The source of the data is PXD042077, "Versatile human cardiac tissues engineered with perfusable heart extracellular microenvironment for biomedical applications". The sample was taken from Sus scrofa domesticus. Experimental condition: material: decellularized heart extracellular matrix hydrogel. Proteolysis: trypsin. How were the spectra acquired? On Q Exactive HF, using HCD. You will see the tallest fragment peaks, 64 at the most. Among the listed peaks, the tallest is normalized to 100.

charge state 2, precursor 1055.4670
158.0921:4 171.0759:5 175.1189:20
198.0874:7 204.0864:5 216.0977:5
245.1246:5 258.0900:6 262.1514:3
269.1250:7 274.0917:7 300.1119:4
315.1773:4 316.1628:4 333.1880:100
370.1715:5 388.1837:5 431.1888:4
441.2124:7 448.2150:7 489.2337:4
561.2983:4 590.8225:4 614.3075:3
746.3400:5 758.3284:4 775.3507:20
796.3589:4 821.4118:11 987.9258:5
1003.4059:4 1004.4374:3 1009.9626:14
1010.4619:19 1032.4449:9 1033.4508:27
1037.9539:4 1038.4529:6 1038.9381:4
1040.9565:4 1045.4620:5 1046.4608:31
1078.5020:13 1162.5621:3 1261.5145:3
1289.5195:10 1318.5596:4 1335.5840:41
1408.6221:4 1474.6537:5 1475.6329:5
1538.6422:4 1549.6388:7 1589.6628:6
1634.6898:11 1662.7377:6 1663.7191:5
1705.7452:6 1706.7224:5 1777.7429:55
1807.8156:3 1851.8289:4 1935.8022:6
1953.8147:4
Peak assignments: 175.1189 (y1+ +R); 262.1514 (y2+ +S); 333.1880 (y3+ +A); 448.2150 (y4+ +D); 561.2983 (y5+ +I); 821.4118 (y7+ +PY); 1078.5020 (y9+ +PC[Carbamidomethyl]); 1335.5840 (y11+ +PC[Carbamidomethyl]); 746.3400 (y12++ +R); 216.0977 (b2+ +[Carbamidomethyl]-GT); 388.1837 (b4+ +AT); 775.3507 (b7+ +AC[Carbamidomethyl]R); 1032.4449 (b9+ +PC[Carbamidomethyl]); 1289.5195 (b11+ +PC[Carbamidomethyl]); 1549.6388 (b13+ +PY); 1777.7429 (b15+ +ID); 1935.8022 (b17+ +AS); 158.0921 (y1-NH3+); 245.1246 (y2-NH3+); 315.1773 (y3-H2O+); 316.1628 (y3-NH3+); 431.1888 (y4-NH3+); 1318.5596 (y11-NH3+); 1474.6537 (y12-NH3+); 1634.6898 (y13-NH3+); 198.0874 (b2-H2O+); 269.1250 (b3-H2O+); 370.1715 (b4-H2O+); 441.2124 (b5-H2O+); 758.3284 (b7-NH3+); 1004.4374 (a9+); 1046.4608 (precursor-H2O++); 258.0900 (internal PC[Carbamidomethyl]); 489.2337 (internal PYID)
Top candidate: [Carbamidomethyl]-GTATAC[Carbamidomethyl]RPC[Carbamidomethyl]PC[Carbamidomethyl]PYIDASR (0.70) or another sequence or form (0.30)
Observed mass: 2108.919 Da